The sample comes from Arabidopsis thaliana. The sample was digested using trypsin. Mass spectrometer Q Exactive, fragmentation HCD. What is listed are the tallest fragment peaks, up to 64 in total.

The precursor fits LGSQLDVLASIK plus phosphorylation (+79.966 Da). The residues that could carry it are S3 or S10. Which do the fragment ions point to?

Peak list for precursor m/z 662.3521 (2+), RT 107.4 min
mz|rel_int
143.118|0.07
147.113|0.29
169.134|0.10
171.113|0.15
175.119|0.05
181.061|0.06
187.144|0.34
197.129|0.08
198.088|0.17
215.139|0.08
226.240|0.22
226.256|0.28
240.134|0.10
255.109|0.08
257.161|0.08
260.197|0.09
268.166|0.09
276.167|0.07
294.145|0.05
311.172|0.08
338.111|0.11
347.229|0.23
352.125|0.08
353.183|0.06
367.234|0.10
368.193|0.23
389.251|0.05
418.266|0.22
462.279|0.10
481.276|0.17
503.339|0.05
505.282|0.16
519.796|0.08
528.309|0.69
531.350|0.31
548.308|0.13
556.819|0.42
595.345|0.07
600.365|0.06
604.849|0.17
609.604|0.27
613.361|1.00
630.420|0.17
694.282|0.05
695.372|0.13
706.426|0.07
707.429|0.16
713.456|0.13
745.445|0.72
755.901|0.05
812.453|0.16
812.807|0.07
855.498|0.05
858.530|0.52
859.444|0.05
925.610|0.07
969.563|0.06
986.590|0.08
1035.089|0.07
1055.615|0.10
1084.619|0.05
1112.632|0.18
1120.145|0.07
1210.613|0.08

Result: site S3, LGS[Phospho]QLDVLASIK. y5 at 531.350, y7 at 745.445 and y8 at 858.530: consistent with S3, not with S10.

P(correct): 99%
What each peak is:
147.113,y1
260.197,y2
347.229,y3
418.266,y4
531.350,y5
630.420,y6
745.445,y7
858.530,y8
986.590,y9
1210.613,y11
171.113,b2
338.111,b3
694.282,b6
969.563,y9-NH3
1055.615,y10-H3PO4
528.309,y10-H3PO4²⁺
1112.632,y11-H3PO4
556.819,y11-H3PO4²⁺
240.134,b3-H3PO4
368.193,b4-H3PO4
481.276,b5-H3PO4
695.372,b7-H3PO4
143.118,a2
613.361,prec-H3PO4²⁺